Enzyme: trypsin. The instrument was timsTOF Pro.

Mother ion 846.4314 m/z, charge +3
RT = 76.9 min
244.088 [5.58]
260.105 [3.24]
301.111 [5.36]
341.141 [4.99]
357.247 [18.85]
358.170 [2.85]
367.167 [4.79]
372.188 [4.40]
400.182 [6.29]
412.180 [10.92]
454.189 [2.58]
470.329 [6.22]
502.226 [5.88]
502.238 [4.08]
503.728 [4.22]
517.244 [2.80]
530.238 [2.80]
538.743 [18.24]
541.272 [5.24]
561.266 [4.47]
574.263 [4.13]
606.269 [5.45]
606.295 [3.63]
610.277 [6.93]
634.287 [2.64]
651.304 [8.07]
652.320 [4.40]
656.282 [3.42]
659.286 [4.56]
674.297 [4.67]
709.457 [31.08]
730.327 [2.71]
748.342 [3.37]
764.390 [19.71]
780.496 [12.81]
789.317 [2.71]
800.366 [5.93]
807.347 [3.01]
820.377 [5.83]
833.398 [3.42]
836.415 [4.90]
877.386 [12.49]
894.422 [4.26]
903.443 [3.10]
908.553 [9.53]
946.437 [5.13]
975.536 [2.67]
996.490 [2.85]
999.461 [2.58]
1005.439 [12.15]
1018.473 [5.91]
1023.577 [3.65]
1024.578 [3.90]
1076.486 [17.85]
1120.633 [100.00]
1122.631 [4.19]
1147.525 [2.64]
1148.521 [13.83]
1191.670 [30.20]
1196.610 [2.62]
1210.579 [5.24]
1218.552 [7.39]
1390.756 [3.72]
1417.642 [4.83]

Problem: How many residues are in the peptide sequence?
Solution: 26 residues in total.

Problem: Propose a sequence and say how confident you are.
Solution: NEGVAFGMAQAAAQAPDQAPAAIPLK
Match confidence: confident

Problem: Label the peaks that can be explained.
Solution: b2 at 244.088; int(GMA) at 260.105; b3 at 301.111; int(PDQ) at 341.141; y3 at 357.247; a4 at 372.188; b4 at 400.182; int(QAPD) at 412.180; b5-NH3 at 454.189; y4 at 470.329; y7 at 709.457; y8 at 780.496; b8-NH3 at 789.317; b9 at 877.386; y9 at 908.553; b10 at 1005.439; y10 at 1023.577; y10 isotope at 1024.578; b11 at 1076.486; y11 at 1120.633; b12 at 1147.525; y12 at 1191.670; b13 at 1218.552; y14 at 1390.756; b15 at 1417.642

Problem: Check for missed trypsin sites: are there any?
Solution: No site was missed.